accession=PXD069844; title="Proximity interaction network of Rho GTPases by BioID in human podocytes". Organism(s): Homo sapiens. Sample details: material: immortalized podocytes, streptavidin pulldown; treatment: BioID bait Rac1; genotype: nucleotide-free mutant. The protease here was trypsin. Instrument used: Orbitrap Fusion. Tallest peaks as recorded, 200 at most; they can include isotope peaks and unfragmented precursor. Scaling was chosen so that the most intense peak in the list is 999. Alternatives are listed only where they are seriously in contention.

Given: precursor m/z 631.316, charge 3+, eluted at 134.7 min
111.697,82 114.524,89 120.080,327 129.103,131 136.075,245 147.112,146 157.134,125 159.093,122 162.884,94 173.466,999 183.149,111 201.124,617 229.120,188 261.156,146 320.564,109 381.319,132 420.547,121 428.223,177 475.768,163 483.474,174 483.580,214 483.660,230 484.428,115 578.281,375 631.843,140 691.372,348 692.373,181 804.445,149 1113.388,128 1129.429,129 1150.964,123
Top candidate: DIQAVMEETAILSTENK (prob. 90%)
Formula: C79H134N20O31S | Cleavages seen: 7 of 16 | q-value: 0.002 | Protein match: Nostrin (NOSTRIN, Q8IVI9) | Residues: 260-276 | Organism: Homo sapiens
Identified fragments: 129.103 (y1-H2O), 147.112 (y1), 201.124 (a2), 229.120 (b2), 261.156 (y2), 428.223 (b4), 578.281 (y5), 691.372 (y6), 692.373 (y6 isotope), 804.445 (y7)